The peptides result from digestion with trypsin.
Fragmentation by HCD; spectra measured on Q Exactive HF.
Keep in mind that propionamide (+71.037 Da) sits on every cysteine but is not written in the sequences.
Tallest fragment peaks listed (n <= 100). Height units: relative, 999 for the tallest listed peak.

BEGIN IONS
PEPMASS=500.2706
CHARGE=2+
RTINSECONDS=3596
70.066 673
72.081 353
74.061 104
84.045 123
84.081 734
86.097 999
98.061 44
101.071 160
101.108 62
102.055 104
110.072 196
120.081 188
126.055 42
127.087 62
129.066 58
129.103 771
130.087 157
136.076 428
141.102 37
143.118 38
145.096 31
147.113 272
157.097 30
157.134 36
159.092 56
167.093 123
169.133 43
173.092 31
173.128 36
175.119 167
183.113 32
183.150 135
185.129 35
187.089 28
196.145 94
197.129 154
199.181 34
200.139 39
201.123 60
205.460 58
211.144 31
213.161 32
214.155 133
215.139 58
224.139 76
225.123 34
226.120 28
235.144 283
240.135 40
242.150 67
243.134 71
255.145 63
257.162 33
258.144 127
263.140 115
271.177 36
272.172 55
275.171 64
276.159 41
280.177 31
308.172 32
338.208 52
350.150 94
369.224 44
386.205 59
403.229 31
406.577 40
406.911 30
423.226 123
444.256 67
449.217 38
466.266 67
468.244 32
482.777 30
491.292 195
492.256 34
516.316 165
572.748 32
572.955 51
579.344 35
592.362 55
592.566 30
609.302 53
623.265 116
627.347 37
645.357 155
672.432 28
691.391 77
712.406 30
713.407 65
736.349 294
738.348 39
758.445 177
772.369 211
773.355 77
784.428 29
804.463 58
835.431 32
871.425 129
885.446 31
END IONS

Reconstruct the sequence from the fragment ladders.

From precursor m/z 500.2706 and charge 2+, the neutral mass comes to 998.527 Da.

From the C-terminus, the y series, with water plus one proton (19.018) as its origin:
y1 147.113: +128.095 = K
y2 276.159: +129.046 = E
y3 423.226: +147.067 = F
y4 609.302: +186.076 = W
y5 772.369: +163.067 = Y
y6 871.425: +99.056 = V
What remains between the final y ion and the whole peptide (MH+)? 128.11 = K

The matched peptide reads KVYWFEK and has a calculated mass of 998.523 Da.

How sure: confident
What each peak is: imm V (72.081), imm E-H2O (84.045), imm K-NH3 (84.081), a1 (101.108), imm E (102.055), imm F (120.081), y1-H2O (129.103), y1-NH3 (130.087), imm Y (136.076), y1 (147.113), imm W (159.092), b2-NH3 (211.144), y2-H2O (258.144), y2 (276.159), y3 (423.226), y4 (609.302), y5 (772.369), y6 (871.425)